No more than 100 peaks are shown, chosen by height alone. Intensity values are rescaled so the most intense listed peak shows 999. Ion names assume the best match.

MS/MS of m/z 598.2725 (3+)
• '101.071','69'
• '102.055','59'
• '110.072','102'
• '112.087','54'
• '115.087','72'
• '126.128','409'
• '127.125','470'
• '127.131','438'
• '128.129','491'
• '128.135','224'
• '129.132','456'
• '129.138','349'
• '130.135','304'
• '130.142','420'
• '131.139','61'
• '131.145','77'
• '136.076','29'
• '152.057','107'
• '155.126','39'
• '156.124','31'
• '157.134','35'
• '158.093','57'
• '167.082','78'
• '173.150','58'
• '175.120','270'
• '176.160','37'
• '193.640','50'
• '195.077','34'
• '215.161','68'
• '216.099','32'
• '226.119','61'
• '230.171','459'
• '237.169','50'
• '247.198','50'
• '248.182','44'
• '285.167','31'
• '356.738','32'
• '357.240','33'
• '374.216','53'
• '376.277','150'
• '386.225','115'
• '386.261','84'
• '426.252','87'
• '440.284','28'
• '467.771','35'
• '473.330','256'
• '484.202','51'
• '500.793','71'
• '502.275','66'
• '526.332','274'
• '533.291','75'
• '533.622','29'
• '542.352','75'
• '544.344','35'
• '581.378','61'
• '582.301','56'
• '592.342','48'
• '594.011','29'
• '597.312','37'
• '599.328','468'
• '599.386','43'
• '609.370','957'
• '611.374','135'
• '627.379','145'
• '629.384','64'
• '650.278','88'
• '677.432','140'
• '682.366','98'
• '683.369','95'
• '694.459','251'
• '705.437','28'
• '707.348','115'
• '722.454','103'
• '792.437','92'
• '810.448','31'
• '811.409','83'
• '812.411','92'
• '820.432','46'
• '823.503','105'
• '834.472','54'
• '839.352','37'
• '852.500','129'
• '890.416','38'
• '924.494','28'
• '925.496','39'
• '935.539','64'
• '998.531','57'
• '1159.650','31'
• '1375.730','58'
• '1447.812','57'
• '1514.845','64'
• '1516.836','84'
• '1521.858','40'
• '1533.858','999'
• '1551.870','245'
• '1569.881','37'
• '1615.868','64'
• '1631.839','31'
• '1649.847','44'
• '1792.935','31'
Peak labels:
immonium Q	101.07
immonium E	102.06
immonium R-17	112.09
tag reporter	126.13
tag reporter	127.13
tag reporter	127.13
tag reporter	128.13
tag reporter	128.14
tag reporter	129.13
tag reporter	129.14
tag reporter	130.14
tag reporter	130.14
tag reporter	131.14
tag reporter	131.15
y1-17	158.09
y1	175.12
b1^2	193.64
tag ion	230.17
y3	374.22
b2-17	440.28
y4	502.28
b3-98	526.33
y5-17	582.30
y6-64	682.37
b4-98	707.35
y7-64	811.41
b5-98	820.43
y8-64	924.49
Interpretation: [+229.1629]-RAS[+79.9663]T[+79.9663]IEM[+15.9949]PQQAR [90%]
Chemical formula: C64[13C]4H120N21[15N]O28P2S; Precursor error: +0.8 ppm; Intensity explained: 43%; Bonds covered: 4 of 11; Protein match: Phospholamban (PLN, P26678); Protein positions: 14-25; Order not fixed by the main ion series: A2-P8, Q10-A11

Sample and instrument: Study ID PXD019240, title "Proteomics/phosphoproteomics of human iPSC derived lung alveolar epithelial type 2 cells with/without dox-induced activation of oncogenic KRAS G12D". Sample: Homo sapiens. Conditions of this sample: strain: iPSC line with NKX2-1 GFP and SFTPC tdTomato reporters; material: iPSC-derived alveolar epithelial type 2 cells; genotype: doxycycline-inducible KRAS G12D in AAVS1; extract: phosphopeptide enrichment; tmt mix: doxycycline vs vehicle. The peptides result from digestion with trypsin. The peptides were measured on Q Exactive HF-X. The peak lists were processed by MaxQuant, which moves fragments of known charge to their 1+ m/z.